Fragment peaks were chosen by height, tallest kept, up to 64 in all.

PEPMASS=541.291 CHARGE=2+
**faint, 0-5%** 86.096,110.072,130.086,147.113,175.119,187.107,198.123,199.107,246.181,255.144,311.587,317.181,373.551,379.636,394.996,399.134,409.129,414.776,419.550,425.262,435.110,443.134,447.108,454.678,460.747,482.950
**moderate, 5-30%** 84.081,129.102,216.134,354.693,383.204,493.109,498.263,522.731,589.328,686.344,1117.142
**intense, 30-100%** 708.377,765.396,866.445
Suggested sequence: SKTGPGEHLR [almost certain]
Elemental formula: C45H76N16O15; Monoisotopic mass: 1080.5676 Da; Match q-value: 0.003; Species: Mus musculus; Measured neutral mass: 1080.567 Da; Stretches of unproven order: S1-K2, P5-E7, H8-L9
Peak assignments:
175.119 y1
425.262 y3
708.377 y6
354.693 y6(2+)
765.396 y7
383.204 y7(2+)
866.445 y8
216.134 b2
317.181 b3
198.123 b2-H2O
199.107 b2-NH3
84.081 imm(K-NH3)
86.096 imm(L/I)
110.072 imm(H)

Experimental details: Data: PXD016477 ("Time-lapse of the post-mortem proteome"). The specimen is from Mus musculus. The sample: strain: CBB6F1; material: mandible (dentary); genotype: wild type; treatment: post-mortem at 21 °C; time: 24 h post-mortem. Protein cleavage by trypsin. Tandem mass spectra were obtained on Q Exactive.